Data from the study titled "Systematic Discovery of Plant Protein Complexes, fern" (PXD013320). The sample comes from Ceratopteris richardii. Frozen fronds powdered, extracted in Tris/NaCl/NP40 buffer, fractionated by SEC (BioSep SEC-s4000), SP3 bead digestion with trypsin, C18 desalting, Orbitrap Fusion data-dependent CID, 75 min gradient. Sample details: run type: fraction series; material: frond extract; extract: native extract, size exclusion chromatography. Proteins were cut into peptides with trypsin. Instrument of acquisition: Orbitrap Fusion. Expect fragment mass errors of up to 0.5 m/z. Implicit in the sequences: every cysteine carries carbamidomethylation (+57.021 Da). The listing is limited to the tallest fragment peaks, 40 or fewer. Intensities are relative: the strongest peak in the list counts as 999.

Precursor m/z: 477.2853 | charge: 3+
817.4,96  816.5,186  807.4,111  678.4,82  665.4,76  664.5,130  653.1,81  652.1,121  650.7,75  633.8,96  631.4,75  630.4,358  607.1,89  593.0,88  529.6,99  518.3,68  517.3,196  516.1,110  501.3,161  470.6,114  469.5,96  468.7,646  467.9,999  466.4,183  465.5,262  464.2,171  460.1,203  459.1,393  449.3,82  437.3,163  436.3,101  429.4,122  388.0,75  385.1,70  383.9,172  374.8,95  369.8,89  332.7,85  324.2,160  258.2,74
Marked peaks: 501.3: y5, 664.5: y6 +Y, 332.7: y6²⁺, 383.9: b7²⁺, 465.5: b8²⁺ +Y, 607.1: b11²⁺ +IVA
Likeliest peptide: KKPDPSIYIVAAK, probability 98%
PTMs: none | Monoisotopic mass: 1428.8341 Da | Precursor mass error: +0.0 ppm | Bonds covered: 3 of 12 | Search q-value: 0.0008 | Protein match: Haloacid dehalogenase-like hydrolase domain-containing protein (KP509_13G097400, A0A8T2TNR3) | Residues: 249-261 | Species: Ceratopteris richardii | Measured neutral mass: 1428.834 Da